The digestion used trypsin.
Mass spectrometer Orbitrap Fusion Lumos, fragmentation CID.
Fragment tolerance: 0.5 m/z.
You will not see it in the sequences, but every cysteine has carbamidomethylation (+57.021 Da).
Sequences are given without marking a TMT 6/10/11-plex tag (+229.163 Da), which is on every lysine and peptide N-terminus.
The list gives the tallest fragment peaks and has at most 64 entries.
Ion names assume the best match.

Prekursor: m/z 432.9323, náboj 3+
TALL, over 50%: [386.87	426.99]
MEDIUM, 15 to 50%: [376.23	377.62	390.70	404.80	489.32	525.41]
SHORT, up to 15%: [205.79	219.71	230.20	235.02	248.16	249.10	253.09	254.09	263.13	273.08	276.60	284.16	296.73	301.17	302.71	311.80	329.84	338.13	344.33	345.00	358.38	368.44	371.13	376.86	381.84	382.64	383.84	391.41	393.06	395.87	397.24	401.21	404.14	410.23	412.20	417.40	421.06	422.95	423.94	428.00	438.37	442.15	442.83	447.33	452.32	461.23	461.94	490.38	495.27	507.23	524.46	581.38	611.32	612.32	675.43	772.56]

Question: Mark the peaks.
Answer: 376.23 y1, 489.32 y2, 675.43 y3, 386.87 y4++, 301.17 b1, 438.37 b2, 525.41 b3, 404.80 b5++, 461.23 b6++, 507.23 b3-H2O, 395.87 b5-H2O++, 410.23 a2, 426.99 parent-H2O+++, 490.38 y2 iso1

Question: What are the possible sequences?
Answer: AHSPWLK
How sure: almost certain, 99%

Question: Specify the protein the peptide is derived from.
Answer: Complement C4-A (C4A, P0C0L4), residues 112 to 118 (not unique: other genes encoding it, 1).

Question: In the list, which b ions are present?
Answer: b1, b2, b3, b5 and b6.

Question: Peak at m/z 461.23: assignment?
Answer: m/z 461.23 represents b6++, namely the first 6 residues (AHSPWL), charge 2+.

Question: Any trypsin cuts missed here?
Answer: No site was missed.